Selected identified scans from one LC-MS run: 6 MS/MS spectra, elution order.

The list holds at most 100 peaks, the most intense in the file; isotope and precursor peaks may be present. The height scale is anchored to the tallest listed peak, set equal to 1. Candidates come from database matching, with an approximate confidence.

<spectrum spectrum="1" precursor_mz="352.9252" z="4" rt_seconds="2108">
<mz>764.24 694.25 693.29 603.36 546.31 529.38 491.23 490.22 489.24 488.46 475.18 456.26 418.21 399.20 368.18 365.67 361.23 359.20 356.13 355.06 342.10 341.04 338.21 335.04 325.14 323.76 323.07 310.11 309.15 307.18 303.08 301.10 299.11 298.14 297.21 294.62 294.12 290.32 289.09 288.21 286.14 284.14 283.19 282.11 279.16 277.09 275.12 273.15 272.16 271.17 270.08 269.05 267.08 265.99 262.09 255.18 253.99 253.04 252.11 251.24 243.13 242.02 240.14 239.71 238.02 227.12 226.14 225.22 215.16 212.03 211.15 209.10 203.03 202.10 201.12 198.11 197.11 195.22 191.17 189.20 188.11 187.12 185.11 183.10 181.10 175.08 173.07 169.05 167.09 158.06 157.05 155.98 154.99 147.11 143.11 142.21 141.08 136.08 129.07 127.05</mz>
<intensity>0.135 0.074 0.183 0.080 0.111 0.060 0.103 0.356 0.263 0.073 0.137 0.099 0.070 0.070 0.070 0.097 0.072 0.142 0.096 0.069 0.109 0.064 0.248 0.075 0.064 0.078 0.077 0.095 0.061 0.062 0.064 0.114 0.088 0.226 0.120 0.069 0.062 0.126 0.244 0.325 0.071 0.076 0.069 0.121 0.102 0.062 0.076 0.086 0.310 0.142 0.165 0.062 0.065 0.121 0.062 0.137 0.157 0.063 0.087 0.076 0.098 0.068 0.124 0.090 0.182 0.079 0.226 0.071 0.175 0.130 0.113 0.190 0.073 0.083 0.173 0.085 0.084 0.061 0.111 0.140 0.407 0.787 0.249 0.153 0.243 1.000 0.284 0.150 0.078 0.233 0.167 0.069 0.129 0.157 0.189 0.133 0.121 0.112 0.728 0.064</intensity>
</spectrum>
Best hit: MAEANKAFAHYR
Assignment confidence: 0.98
Share of listed intensity explained: 14%
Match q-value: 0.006
Annotation: {"136.08": "imm. Y", "175.08": "y1", "338.21": "y2", "475.18": "y3", "546.31": "y4", "693.29": "y5", "694.25": "y5 M+1", "764.24": "y6"}

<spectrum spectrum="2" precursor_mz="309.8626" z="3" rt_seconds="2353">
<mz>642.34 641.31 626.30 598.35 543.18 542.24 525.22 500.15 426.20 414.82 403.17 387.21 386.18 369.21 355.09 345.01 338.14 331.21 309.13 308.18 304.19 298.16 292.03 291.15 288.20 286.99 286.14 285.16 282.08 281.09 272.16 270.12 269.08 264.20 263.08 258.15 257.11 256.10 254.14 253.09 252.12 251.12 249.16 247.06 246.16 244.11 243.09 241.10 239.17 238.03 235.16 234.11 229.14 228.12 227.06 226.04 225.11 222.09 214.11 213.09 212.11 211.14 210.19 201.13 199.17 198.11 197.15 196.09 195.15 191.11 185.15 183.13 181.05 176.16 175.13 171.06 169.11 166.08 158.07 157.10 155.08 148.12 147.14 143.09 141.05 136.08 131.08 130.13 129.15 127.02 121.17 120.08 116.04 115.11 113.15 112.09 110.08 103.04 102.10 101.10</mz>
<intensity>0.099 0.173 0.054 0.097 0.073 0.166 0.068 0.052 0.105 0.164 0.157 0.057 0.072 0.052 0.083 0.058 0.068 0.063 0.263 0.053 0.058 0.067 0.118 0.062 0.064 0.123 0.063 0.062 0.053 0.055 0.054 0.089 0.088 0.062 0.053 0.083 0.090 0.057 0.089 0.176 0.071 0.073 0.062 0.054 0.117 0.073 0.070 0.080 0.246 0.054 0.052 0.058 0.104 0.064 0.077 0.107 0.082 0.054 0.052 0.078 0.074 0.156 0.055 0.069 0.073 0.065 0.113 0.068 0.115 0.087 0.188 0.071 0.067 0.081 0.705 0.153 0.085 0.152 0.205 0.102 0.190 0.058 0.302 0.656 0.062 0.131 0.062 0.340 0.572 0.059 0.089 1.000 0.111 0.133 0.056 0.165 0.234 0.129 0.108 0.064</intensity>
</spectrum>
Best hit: VGLVRVER
Assignment confidence: 0.99
Share of listed intensity explained: 16%
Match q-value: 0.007
Annotation: {"129.15": "a2", "157.10": "b2", "175.13": "y1", "185.15": "b4++", "270.12": "b3", "369.21": "b4", "403.17": "y3", "414.82": "y7++"}

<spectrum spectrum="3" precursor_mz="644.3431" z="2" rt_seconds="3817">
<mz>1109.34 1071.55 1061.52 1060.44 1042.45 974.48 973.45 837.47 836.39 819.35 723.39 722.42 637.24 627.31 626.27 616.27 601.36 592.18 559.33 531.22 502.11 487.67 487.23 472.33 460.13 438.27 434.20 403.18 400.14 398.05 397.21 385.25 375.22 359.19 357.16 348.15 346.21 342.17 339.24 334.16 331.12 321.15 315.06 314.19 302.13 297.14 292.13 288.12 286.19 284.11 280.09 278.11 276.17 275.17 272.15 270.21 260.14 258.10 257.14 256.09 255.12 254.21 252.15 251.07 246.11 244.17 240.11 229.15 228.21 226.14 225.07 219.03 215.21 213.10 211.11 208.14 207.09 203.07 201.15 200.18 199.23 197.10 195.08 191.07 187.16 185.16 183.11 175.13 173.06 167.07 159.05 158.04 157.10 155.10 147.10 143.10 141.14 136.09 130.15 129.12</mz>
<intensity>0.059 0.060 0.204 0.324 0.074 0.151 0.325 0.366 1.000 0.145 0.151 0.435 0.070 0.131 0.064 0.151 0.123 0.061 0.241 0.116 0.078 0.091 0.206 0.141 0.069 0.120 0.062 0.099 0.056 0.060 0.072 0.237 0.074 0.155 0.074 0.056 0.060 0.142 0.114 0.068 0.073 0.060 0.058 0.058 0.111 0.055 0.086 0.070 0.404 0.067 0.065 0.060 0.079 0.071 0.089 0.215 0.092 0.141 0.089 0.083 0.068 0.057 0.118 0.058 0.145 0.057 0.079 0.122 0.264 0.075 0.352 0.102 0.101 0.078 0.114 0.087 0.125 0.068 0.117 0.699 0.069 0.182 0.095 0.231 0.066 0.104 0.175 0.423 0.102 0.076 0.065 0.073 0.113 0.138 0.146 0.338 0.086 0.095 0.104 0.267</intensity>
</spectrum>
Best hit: NLSHNYSLLAR
Assignment confidence: 0.99
Share of listed intensity explained: 40%
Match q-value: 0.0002
Annotation: {"136.09": "imm. Y", "157.10": "y1-H2O", "175.13": "y1", "200.18": "a2", "211.11": "b2-NH3", "246.11": "y2", "297.14": "b3-H2O", "342.17": "y3-NH3", "359.19": "y3", "434.20": "b4-H2O", "472.33": "y4", "487.23": "y8++", "559.33": "y5", "722.42": "y6", "723.39": "y6 M+1", "836.39": "y7", "837.47": "y7 M+1", "973.45": "y8", "974.48": "y8 M+1", "1042.45": "b9", "1060.44": "y9", "1061.52": "y9 M+1"}

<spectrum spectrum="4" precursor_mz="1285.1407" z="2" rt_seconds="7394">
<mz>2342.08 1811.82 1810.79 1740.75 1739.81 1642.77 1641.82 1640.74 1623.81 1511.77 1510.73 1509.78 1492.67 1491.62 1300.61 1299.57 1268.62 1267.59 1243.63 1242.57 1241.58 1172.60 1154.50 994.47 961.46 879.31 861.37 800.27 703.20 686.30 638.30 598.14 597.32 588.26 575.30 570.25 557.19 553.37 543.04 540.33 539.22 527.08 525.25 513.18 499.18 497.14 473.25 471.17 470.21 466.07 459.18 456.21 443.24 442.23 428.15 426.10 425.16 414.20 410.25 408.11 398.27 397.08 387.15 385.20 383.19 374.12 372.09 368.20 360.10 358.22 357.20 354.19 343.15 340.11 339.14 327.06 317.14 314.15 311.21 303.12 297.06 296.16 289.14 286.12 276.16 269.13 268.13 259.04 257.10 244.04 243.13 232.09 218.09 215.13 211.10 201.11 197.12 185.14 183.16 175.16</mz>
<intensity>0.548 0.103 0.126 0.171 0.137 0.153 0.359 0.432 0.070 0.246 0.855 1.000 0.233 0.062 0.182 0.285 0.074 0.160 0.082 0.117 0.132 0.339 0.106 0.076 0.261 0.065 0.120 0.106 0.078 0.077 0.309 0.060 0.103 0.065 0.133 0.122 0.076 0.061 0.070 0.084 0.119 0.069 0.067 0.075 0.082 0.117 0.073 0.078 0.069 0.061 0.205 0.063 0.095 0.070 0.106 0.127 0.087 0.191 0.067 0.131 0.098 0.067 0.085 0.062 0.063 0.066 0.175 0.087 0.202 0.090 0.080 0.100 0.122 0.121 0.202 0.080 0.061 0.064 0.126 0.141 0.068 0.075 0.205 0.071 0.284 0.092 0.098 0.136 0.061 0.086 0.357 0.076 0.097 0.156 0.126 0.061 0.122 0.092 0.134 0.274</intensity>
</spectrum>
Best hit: LEEVGC(+57.02)AAVMPLGAPIGSNQGLETR
Assignment confidence: 0.99
Share of listed intensity explained: 44%
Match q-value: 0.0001
Annotation: {"175.16": "y1", "215.13": "a2", "243.13": "b2", "259.04": "y2-NH3", "276.16": "y2", "354.19": "b3-H2O", "372.09": "b3", "387.15": "y3-H2O", "443.24": "a4", "471.17": "b4", "557.19": "y5-H2O", "575.30": "y5", "686.30": "y6-NH3", "961.46": "y9", "1154.50": "y11-NH3", "1299.57": "y13", "1300.61": "y13 M+1", "1492.67": "y15-NH3", "1509.78": "y15", "1510.73": "y15 M+1", "1623.81": "y16-NH3", "1640.74": "y16", "1641.82": "y16 M+1", "1739.81": "y17", "1740.75": "y17 M+1", "1810.79": "y18", "1811.82": "y18 M+1"}

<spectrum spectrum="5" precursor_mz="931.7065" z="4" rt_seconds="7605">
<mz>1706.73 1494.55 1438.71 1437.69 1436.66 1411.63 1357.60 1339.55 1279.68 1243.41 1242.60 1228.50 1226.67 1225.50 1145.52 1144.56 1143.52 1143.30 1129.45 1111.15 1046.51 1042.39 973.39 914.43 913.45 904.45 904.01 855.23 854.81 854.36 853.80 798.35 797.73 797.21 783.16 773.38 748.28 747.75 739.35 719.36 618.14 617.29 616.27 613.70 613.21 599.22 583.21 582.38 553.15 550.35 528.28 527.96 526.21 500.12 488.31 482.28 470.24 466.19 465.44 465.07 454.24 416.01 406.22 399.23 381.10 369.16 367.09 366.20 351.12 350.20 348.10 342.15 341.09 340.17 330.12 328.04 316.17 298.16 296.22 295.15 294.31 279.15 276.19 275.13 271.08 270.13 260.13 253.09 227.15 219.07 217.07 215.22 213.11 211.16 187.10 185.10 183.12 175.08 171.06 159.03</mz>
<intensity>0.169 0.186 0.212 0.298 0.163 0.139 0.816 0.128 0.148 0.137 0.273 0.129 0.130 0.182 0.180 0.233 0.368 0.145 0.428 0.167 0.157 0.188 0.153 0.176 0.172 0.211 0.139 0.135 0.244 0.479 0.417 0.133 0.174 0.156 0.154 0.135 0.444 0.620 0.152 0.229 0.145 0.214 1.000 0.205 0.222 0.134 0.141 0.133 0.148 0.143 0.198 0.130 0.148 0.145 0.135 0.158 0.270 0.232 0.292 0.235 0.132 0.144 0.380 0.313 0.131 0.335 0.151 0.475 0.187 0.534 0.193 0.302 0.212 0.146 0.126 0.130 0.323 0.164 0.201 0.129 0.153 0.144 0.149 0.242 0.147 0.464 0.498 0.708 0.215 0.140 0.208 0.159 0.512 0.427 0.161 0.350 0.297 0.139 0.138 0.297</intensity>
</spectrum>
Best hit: VIHDISEMNRIEPGDVLVTDMTDPDWEPIMKK
Assignment confidence: 0.90
Share of listed intensity explained: 28%
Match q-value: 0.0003
Annotation: {"159.03": "imm. W", "185.10": "a2", "213.11": "b2", "260.13": "y4++", "275.13": "y2", "350.20": "b3", "406.22": "y3", "550.35": "a5", "616.27": "y5", "617.29": "y5 M+1", "719.36": "b12++", "853.80": "b15++ or y14++", "913.45": "y7-H2O", "914.43": "y7-NH3", "1046.51": "y8", "1143.52": "y9", "1144.56": "y9 M+1", "1339.55": "b24++", "1437.69": "b12", "1438.71": "b12 M+1", "1706.73": "y14"}

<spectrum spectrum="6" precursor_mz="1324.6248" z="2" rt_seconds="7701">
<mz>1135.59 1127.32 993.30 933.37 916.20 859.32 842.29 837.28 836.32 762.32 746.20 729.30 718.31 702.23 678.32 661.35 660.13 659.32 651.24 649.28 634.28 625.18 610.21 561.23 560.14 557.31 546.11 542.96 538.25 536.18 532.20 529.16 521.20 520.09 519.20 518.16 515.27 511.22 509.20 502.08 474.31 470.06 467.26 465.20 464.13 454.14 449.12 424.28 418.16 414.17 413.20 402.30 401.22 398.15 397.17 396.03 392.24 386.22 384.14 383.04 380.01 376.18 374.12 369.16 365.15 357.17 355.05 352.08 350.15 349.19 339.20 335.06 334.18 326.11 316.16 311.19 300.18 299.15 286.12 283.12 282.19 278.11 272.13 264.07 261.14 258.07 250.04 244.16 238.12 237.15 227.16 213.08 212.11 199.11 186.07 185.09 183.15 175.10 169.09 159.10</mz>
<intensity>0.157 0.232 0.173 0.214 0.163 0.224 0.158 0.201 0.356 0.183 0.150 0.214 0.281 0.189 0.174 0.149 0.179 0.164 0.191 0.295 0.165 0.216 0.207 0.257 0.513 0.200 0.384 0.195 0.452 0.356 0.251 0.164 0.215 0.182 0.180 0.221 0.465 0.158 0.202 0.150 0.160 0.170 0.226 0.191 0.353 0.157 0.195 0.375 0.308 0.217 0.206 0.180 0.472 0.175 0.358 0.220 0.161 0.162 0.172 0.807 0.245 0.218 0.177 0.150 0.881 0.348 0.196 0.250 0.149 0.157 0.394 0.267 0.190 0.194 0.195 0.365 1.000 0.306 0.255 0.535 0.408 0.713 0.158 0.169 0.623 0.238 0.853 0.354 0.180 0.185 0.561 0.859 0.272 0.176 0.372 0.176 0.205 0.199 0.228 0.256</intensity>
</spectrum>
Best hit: NYPDSTYLPNANYWLGQLNYNK
Assignment confidence: 0.90
Share of listed intensity explained: 21%
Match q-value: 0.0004
Annotation: {"159.10": "imm. W", "250.04": "a2", "261.14": "y2", "278.11": "b2", "357.17": "b3-H2O", "424.28": "y3", "521.20": "y4-NH3", "538.25": "y4", "560.14": "b5-NH3", "634.28": "y5-NH3", "651.24": "y5", "678.32": "b6", "762.32": "y6-NH3", "836.32": "y7", "837.28": "y7 M+1", "1135.59": "y9"}

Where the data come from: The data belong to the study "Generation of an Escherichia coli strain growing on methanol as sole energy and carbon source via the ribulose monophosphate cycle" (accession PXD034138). Species: Escherichia coli. Recorded for this sample: material: cells. Proteolytic enzyme: trypsin. Source instrument: Orbitrap Fusion Lumos. Expect fragment mass errors of up to 0.5 m/z.